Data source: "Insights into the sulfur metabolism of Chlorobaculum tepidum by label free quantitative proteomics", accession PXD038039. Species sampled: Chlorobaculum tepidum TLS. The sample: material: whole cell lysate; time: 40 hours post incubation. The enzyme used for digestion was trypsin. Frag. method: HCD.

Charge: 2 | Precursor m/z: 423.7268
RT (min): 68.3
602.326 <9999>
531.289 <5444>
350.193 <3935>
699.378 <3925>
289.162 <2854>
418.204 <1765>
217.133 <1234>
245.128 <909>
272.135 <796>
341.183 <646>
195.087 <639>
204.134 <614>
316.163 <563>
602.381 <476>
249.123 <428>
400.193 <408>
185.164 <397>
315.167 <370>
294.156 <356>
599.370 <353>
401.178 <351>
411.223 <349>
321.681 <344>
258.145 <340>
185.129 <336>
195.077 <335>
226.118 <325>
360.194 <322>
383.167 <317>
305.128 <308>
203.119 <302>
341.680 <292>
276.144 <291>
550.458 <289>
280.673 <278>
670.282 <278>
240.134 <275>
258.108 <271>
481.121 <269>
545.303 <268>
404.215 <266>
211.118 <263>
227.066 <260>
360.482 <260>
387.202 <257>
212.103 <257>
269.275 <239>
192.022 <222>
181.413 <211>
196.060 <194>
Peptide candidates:
- FPAIENR	99%
PTMs: none; Chemical formula: C38H59N11O11; Calculated mass: 845.4396 Da; Precursor error: -0.6 ppm; Matched intensity: 74%; Cleavages seen: 5 of 6; Protein: non-specific serine/threonine protein kinase (CT1526, Q8KC98); Residues: 588-594; Taxon: Chlorobaculum tepidum; Observed mass: 845.439 Da
Interpreted peaks:
602.326 <9999> "y5+"
531.289 <5444> "y4+"
350.193 <3935> "y6++"
699.378 <3925> "y6+"
289.162 <2854> "y2+"
418.204 <1765> "y3+"
217.133 <1234> "a2+"
245.128 <909> "b2+"
272.135 <796> "y2-NH3+"
341.183 <646> "?"
195.087 <639> "?"
204.134 <614> "?"
316.163 <563> "b3+"
602.381 <476> "?"
249.123 <428> "?"
400.193 <408> "y3-H2O+"
185.164 <397> "?"
315.167 <370> "?"
294.156 <356> "?"
599.370 <353> "?"
401.178 <351> "y3-NH3+"
411.223 <349> "int PAIE"
321.681 <344> "?"
258.145 <340> "?"
185.129 <336> "int AI"
195.077 <335> "?"
226.118 <325> "?"
360.194 <322> "?"
383.167 <317> "?"
305.128 <308> "?"
203.119 <302> "?"
341.680 <292> "y6-NH3++"
276.144 <291> "?"
550.458 <289> "?"
280.673 <278> "?"
670.282 <278> "?"
240.134 <275> "?"
258.108 <271> "?"
481.121 <269> "?"
545.303 <268> "?"
404.215 <266> "?"
211.118 <263> "?"
227.066 <260> "?"
360.482 <260> "?"
387.202 <257> "?"
212.103 <257> "?"
269.275 <239> "?"
192.022 <222> "?"
181.413 <211> "?"
196.060 <194> "?"